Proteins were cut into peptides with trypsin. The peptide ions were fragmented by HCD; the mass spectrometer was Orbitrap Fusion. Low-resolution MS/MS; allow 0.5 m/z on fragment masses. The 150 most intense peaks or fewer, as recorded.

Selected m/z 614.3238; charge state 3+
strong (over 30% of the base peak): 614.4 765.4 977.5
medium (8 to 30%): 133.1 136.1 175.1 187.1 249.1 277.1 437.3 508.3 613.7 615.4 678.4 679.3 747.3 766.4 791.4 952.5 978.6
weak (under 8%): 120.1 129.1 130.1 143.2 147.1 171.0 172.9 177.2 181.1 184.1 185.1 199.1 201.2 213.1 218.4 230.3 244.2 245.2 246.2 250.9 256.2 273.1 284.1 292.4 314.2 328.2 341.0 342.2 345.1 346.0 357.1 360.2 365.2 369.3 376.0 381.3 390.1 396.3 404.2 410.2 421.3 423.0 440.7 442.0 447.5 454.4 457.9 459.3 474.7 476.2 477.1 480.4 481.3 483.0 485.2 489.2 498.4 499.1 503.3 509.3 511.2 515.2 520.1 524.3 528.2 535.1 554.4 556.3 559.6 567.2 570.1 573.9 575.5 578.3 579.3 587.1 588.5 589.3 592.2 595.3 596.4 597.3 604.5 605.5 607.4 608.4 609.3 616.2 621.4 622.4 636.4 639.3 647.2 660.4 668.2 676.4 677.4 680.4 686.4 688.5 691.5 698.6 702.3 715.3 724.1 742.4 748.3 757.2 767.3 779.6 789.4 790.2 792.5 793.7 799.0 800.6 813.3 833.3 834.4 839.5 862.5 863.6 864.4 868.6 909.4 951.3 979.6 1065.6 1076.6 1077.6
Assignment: [+27.9949]-GIGLTHALADVSGLAFDR (85%)
Modifications: formylation on the N-terminus | Formula: C81H129N23O26 | Theoretical neutral mass: 1839.9479 Da | Precursor error: +0.9 ppm | Residues the ladder does not order: G1-I2, A7-L8, S12-G13, F16-D17
Identified fragments: 977.5 -> b(10) | 765.4 -> y(7) | 678.4 -> y(6) or b(7) | 508.3 -> y(4) | 978.6 -> b(10) isotope | 766.4 -> y(7) isotope | 791.4 -> b(8) | 437.3 -> y(3) | 175.1 -> y(1) | 621.4 -> y(5) | 862.5 -> b(9) | 509.3 -> y(4) isotope | 256.2 -> b(3) | 199.1 -> b(2) | 120.1 -> immonium F | 863.6 -> b(9) isotope | 607.4 -> b(6) | 792.5 -> b(8) isotope | 396.3 -> b(8)++ | 1076.6 -> b(11) | 686.4 -> y(13)++ | 622.4 -> y(5) isotope | 181.1 -> b(2)-H2O | 369.3 -> b(4) | 1077.6 -> b(11) isotope